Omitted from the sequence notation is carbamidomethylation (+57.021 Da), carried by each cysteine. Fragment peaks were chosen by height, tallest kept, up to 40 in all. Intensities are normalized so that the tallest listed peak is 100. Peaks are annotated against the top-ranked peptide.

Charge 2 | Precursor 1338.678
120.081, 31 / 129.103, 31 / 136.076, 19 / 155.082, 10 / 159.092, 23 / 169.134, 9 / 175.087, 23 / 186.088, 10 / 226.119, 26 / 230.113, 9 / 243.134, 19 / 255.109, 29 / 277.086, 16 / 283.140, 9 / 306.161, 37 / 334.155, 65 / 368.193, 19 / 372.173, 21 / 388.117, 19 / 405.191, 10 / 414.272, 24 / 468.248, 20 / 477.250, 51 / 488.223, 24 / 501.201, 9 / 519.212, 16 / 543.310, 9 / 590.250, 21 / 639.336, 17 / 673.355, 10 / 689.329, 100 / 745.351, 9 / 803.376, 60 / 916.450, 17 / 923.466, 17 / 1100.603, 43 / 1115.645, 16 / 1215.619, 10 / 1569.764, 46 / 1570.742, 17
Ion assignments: 477.25 is y4, 689.33 is y6 +PD, 803.38 is y7 +N, 916.45 is y8 +I, 1215.62 is y10 +LW, 1569.76 is y13 +PEQ, 243.13 is b2 +IE, 372.17 is b3 +E, 519.21 is b4 +M[Oxidation], 129.10 is y1-H2O, 501.20 is b4-H2O, 639.34 is b6-CH4SO, 277.09 is internal EM[Oxidation], 468.25 is internal PEQL, 136.08 is imm Y, 159.09 is imm W
Candidate: IEEM[Oxidation]LAYLKPEQLWINPDCGLK
Chance of being right: 90%
Next best: none close
Mods: oxidation on M4
Calculated monoisotopic mass: 2675.3339 Da
Intensity explained: 49%
Bond coverage: 9 of 21
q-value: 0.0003
Protein match: 5-methyltetrahydropteroyltriglutamate--homocysteine S-methyltransferase (met-8, Q1K5P6)
Location: 719-740
Protein's organism: Neurospora crassa
Neutral mass: 2675.341 Da
Order taken from the database: I1-E2, L5-K9, P10-Q12, L13-W14, P17-D18, C19-K22

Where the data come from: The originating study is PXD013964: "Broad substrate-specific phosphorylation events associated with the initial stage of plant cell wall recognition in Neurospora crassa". Organism: Neurospora crassa. Sample details: strain: FGSC 2489; genotype: wild type; medium: Vogel's salts, pre-grown on 2% sucrose; treatment: cellobiose; dose: 0.5%; time: 2 minute. Protease used: trypsin. MS used: Q Exactive.